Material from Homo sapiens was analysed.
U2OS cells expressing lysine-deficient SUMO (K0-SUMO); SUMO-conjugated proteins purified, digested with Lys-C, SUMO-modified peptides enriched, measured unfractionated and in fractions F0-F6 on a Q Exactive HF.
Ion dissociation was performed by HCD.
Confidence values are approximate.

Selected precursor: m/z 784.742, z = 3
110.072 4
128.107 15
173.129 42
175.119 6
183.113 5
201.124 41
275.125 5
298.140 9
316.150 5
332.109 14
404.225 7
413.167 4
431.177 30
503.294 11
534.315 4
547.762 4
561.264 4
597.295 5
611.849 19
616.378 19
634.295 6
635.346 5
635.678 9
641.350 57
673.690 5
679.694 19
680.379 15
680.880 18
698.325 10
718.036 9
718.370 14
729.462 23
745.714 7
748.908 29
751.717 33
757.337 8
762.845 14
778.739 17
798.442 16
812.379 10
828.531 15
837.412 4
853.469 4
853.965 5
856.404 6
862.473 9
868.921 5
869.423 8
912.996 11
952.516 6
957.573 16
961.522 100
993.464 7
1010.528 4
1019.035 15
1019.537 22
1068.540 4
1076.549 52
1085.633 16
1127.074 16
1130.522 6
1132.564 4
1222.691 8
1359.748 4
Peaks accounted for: y1 at 175.119, y3 at 404.225, y4 at 503.294, y5 at 616.378, y6 at 729.462, y7 at 828.531, y8 at 957.573, y9 at 1085.633, y10 at 1222.691, y10++ at 611.849, y11 at 1359.748, y11++ at 680.379, y12++ at 748.908, y13++ at 798.442, y14++ at 862.473, y15++ at 912.996, y16++ at 961.522, y17++ at 1019.035, y17+++ at 679.694, y18++ at 1076.549, y18+++ at 718.036, y19++ at 1127.074, y19+++ at 751.717, b2 at 201.124, b3 at 316.150, b4 at 431.177, b7 at 757.337, b8 at 856.404, b9 at 993.464, b10 at 1130.522, b11++ at 634.295, b12++ at 698.325, b13++ at 762.845, b14++ at 812.379, b15++ at 868.921, y9-H2O++ at 534.315, y14-H2O++ at 853.469, y14-NH3++ at 853.965, y16-H2O++ at 952.516, y17-NH3++ at 1010.528, b2-H2O at 183.113, b3-H2O at 298.140, b4-H2O at 413.167, a2 at 173.129, precursor-H2O+++ at 778.739, int. HH at 275.125, int. TDD at 332.109, immonium H at 110.072, y11++ M+1 at 680.880, y18+++ M+1 at 718.370, b15++ M+1 at 869.423, y17++ M+1 at 1019.537
Rank 1: VTDDPTQVHHHQEVILVQTR
Conf.: 99%
Alternative assignments: none
Formula: C101H162N32O33; Protein match: Transcriptional repressor protein YY1 (YY1, P25490); Protein positions: 90-109; Organism: Homo sapiens; Order taken from the database: Q18-T19